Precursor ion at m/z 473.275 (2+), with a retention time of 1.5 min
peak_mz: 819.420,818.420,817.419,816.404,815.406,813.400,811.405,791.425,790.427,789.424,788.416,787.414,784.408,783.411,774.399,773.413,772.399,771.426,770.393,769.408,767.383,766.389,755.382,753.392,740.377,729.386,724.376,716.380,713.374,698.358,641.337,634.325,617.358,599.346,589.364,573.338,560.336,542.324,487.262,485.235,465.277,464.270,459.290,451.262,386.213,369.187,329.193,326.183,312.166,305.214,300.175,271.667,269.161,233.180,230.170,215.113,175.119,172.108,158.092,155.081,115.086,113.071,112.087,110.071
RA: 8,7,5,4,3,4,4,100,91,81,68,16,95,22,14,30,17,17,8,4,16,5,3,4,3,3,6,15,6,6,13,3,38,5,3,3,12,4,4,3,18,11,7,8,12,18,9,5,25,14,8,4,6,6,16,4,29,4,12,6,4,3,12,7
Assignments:
617.358,b4
175.119,y1
312.166,y3-NH3
369.187,y4-NH3
771.426,b6
305.214,cleaved tag
560.336,b3
386.213,y4
112.087,Imm-R-NH3
158.092,y1-NH3
464.270,prec-H2O^2
329.193,y3
459.290,b2
599.346,b4-H2O
487.262,y5
542.324,b3-H2O
215.113,y2-NH3
589.364,a4
Rank 1: [TMTpro]-PGTGPGR, probability 0.90
PTMs: a TMTpro tag on the N-terminus | Theoretical neutral mass: 944.5364 Da | Organism: Homo sapiens | Observed mass: 944.535 Da | Order not shown by the fragments: P1-G2, P5-G6

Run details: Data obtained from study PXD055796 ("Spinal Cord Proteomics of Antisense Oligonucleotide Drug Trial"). The sample is from Homo sapiens. Sample details: run type: fraction series; material: spinal cord tissue; extract: high-pH reversed-phase peptide fraction; fraction: 62. enzyme=trypsin. Instrument = Orbitrap Astral; fragmentation = HCD.